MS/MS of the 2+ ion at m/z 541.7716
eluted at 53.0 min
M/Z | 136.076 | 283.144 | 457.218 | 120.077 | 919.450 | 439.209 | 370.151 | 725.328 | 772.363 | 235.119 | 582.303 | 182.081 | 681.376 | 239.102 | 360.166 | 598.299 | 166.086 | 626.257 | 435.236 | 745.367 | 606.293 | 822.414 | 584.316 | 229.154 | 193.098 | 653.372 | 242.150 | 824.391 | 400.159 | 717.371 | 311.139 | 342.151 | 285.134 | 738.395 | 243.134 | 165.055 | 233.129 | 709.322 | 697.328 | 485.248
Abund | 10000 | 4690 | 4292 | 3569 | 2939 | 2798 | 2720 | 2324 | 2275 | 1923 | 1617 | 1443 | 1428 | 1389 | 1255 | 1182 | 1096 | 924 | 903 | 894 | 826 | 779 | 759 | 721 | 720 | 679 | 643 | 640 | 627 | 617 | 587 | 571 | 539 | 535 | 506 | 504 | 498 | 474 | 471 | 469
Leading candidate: YPLSHFVGY, 99%
PTMs: none
Matched intensity: 34%
Neutral mass: 1081.529 Da
Order not shown by the fragments: Y1-P2, L3-H5
Marked peaks: 136.076 (Imm-Y), 182.081 (y1), 233.129 (a2), 239.102 (y2), 435.236 (int PLSH), 485.248 (int LSHF), 582.303 (int PLSHF), 598.299 (b5), 681.376 (int PLSHFV), 717.371 (a6), 745.367 (b6), 822.414 (y7)

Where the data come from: The sample material stems from Homo sapiens. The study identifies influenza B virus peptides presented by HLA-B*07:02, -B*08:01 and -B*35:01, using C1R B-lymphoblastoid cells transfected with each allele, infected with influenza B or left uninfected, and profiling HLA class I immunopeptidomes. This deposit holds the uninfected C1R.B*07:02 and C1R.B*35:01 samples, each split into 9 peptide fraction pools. Recorded for this sample: strain: C1R.B*35:01; material: B-lymphoblastoid cells; genotype: transfected with HLA-B*35:01; treatment: uninfected; extract: HLA class I peptides immunopurified with W6/32 antibody; fraction: pool 3. There was no protease digestion in this experiment. Instrument = Q Exactive.